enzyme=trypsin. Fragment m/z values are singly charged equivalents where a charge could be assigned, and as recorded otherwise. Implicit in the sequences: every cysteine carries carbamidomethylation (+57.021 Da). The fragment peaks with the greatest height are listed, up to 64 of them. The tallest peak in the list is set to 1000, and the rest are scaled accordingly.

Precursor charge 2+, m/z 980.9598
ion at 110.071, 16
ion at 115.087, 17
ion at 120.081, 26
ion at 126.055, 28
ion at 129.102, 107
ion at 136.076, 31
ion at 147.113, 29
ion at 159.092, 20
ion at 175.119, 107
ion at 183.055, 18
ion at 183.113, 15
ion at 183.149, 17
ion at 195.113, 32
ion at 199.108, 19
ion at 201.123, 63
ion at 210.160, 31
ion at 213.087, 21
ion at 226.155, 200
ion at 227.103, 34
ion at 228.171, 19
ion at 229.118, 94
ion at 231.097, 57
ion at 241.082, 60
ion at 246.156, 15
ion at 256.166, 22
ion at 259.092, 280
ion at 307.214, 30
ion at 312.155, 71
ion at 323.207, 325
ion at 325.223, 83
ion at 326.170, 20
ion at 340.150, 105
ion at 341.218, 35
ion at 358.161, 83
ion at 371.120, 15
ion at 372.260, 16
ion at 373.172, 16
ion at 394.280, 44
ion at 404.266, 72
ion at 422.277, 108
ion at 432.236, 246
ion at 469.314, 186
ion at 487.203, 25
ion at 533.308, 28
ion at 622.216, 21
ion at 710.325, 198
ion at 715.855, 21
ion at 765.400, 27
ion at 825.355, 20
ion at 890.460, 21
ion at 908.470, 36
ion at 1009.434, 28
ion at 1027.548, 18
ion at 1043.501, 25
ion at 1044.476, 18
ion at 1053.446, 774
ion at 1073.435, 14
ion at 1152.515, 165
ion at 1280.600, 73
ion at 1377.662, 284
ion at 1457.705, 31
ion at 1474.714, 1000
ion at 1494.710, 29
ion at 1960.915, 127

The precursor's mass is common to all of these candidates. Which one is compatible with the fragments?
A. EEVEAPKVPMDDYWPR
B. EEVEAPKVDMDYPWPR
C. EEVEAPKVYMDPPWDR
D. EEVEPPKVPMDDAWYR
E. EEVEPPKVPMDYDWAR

Result: E, EEVEPPKVPMDYDWAR.

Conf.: 0.99
Fragment ions: 136.076 [immonium Y] | 159.092 [immonium W] | 175.119 [y1] | 195.113 [int PP] | 199.108 [int EP-CO] | 201.123 [int EV-CO] | 226.155 [int PK] | 227.103 [int EP] | 228.171 [int KV] | 229.118 [int EV] | 231.097 [a2] | 241.082 [b2-H2O] | 246.156 [y2] | 259.092 [b2] | 323.207 [int PPK] | 325.223 [int PKV] | 326.170 [int VEP] | 340.150 [b3-H2O] | 358.161 [b3] | 422.277 [int PPKV] | 432.236 [y3] | 487.203 [b4] | 622.216 [int PMDYD] | 710.325 [y5] | 825.355 [y6] | 890.460 [b8-H2O] | 908.470 [b8] | 1053.446 [y8] | 1152.515 [y9] | 1280.600 [y10] | 1377.662 [y11] | 1474.714 [y12] | 1960.915 [precursor]